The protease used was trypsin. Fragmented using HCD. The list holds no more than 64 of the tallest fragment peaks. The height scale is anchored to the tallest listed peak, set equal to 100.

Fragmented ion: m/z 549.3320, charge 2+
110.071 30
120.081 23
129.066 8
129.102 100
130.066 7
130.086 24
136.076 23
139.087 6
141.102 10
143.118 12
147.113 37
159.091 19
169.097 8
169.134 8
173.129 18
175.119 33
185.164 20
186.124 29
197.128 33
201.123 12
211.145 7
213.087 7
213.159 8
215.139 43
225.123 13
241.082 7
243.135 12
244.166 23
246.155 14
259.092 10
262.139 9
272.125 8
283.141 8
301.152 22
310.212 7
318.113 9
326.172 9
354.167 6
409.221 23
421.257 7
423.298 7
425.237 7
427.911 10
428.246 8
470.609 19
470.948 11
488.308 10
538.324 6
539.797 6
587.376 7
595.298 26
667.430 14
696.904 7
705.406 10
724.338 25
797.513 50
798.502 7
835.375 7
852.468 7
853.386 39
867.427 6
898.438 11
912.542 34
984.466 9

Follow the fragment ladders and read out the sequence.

The precursor sits at m/z 549.3320 with charge 2+, so the neutral mass is 1096.649 Da.

Reading the y ions from the C-terminus, with water plus a proton (19.018) as the start:
y1 147.113: +128.095 = K
y2 262.139: +115.026 = D
y4 488.308: +226.169 = perhaps L/I + L/I
y5 587.376: +99.068 = V
y7 797.513: +210.137 = a gap, perhaps L/I + P
y8 912.542: +115.029 = D
Last y ion to MH+: 185.11 = a gap, perhaps G + K

From the N-terminus, the b series, with one proton (1.007) as its origin:
b2 186.124: +185.117 = a gap, perhaps G + K
b3 301.152: +115.028 = D

Putting the steps together: {185.117}D{210.137}V{226.169}DK. This is not a full sequence.

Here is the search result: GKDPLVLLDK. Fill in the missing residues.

GK weighs 185.116, for the gap of 185.117.
PL weighs 210.137, for the gap of 210.137.
LL weighs 226.168, for the gap of 226.169.
Total: 1096.649 Da calculated, 1096.649 Da from the precursor.

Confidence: 0.99
Fragment annotation:
147.113  y1
262.139  y2
488.308  y4
587.376  y5
797.513  y7
912.542  y8
186.124  b2
301.152  b3
129.102  y1-H2O
130.086  y1-NH3
169.097  b2-NH3
283.141  b3-H2O
310.212  internal PLV
326.172  internal DPL
423.298  internal PLVL
425.237  internal DPLV